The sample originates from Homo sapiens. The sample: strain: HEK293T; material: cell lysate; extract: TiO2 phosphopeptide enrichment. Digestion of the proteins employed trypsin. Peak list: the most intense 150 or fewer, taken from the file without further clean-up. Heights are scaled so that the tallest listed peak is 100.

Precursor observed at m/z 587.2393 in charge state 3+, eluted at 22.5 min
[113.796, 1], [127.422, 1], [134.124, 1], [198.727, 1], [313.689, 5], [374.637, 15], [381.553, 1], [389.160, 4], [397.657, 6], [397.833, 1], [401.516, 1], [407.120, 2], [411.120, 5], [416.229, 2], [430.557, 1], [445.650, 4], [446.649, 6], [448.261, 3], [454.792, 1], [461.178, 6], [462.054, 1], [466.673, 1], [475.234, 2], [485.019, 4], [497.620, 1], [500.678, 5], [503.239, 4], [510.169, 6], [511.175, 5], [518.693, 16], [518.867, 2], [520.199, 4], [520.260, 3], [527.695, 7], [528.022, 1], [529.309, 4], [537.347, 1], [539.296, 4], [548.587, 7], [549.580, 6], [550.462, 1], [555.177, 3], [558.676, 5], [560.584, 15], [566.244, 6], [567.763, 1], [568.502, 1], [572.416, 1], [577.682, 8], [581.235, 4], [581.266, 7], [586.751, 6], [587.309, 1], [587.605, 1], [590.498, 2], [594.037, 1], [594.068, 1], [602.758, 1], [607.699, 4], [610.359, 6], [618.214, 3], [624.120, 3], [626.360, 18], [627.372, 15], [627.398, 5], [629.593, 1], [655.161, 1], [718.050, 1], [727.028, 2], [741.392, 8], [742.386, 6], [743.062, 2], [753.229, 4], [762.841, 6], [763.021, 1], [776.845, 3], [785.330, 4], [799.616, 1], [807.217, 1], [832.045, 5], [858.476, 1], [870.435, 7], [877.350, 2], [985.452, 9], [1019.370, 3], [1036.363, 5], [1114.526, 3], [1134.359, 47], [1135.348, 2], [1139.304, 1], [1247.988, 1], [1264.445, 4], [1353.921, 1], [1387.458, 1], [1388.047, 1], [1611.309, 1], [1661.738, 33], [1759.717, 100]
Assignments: y4 at 416.23, y5 at 529.31, y6 at 626.36, y6^2 at 313.69, y7 at 741.39, y8 at 870.44, y9 at 985.45, y10 at 1114.53, b7^2 at 445.65, b8^2 at 510.17, b9 at 1134.36, y14-98^2 at 762.84, b8-98^2 at 461.18, b9-98 at 1036.36, b9-98^2 at 518.69, b9-18^2 at 558.68, precursor-18^3 at 581.24, precursor at 1759.72
Proposed peptide: HGS[Phospho]FHEDEDPIGSPR (99%)
PTMs: phosphorylation on S3 | Error: -2.2 ppm | Cleavages seen: 7 of 14 | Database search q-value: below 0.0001 | Neutral mass: 1758.696 Da | Order not fixed by the main ion series: H1-H5, G12-R15